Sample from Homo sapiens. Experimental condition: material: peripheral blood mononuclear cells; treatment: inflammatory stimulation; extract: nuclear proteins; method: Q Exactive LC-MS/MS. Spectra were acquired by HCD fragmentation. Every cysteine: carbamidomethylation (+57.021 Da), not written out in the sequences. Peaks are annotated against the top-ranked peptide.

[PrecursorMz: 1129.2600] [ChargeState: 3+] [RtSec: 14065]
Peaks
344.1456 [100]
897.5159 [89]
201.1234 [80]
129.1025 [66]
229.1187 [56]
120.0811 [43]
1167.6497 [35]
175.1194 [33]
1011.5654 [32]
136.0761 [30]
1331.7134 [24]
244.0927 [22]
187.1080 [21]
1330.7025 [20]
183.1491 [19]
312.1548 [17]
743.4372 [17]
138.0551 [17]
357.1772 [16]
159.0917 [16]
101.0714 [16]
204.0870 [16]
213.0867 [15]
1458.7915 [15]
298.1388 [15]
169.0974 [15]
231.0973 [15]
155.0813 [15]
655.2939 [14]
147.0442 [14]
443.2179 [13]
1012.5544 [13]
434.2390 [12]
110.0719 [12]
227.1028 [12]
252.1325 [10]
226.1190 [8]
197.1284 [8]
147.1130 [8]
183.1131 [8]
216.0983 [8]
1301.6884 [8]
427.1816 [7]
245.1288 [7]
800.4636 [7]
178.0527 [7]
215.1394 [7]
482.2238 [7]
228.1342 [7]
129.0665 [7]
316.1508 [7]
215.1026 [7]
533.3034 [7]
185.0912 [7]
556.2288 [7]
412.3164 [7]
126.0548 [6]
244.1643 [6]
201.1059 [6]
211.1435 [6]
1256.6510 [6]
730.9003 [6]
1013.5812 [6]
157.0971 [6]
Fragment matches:
ion	m/z
y1 +R	175.1194
y4 +GTT	434.2390
y5 +V	533.3034
y7 +PI	743.4372
y8 +G	800.4636
y9 +P	897.5159
y10 +N	1011.5654
y12 +GV	1167.6497
y13 +Y	1330.7025
y14 +K	1458.7915
b2 +DL	229.1187
b3 +D	344.1456
b4 +V	443.2179
b6-H2O	655.2939
a2	201.1234
a3	316.1508
GV-CO internal	129.1025
PG internal	155.0813
GV internal	157.0971
PI-CO internal	183.1491
DV-CO internal	187.1080
LT-H2O internal	197.1284
PI internal	211.1435
TE-H2O internal	213.0867
DV internal	215.1026
LT internal	215.1394
TN internal	216.0983
TE internal	231.0973
NE internal	244.0927
PGP internal	252.1325
LDQ internal	357.1772
immonium Q	101.0714
immonium Y	136.0761
y13 iso1	1331.7134
Ranked matches: {"DLDVTELTNEDLLDQLVKYGVNPGPIVGTTR at M+1": 0.90}
Share of listed intensity explained: 72%
Cleavages seen: 13 of 30
Taxon: Homo sapiens
Measured neutral mass: 3384.758 Da (M+1 peak)
Stretches of unproven order: D1-L2, T5-V17, G20-V21, P25-I26, G28-T30